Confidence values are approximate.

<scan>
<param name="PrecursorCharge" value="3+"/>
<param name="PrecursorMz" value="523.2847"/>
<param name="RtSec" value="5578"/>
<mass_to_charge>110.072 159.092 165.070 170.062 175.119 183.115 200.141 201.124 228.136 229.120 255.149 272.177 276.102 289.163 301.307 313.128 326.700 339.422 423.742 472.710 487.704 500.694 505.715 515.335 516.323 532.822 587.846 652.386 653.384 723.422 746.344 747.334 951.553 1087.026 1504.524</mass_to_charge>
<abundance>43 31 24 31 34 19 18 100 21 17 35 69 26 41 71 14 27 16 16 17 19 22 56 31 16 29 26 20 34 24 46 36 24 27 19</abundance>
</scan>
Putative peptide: N[Deamidated]LM[Oxidation]QLN[Deamidated]LAHNILR - 65%; else NLM[Oxidation]Q[Deamidated]LN[Deamidated]LAHNILR - 25%; else NLM[Oxidation]QLN[Deamidated]LAHNILR picked at isotope +1 - 5%
Protein match: Prolargin (PRELP, P51888)
Position in protein: 222-234
Peak annotations, taking the likeliest candidate: imm H = 110.072, y1 = 175.119, a2 = 201.124, b2 = 229.120, y5^2 = 326.700, y4 = 515.335, y9^2 = 532.822, y5 = 652.386, y6 = 723.422, y8 = 951.553

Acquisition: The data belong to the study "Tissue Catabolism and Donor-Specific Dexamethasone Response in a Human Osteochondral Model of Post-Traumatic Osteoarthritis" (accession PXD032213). Sample source (organism): Homo sapiens. Experimental condition: material: articular cartilage; clinical group: normal (Collins grade 0-1); treatment: no treatment; time: 21 days culture; medium: low-glucose phenol red-free DMEM. enzyme=trypsin. The instrument in this experiment was Q Exactive HF-X; ions were fragmented by HCD.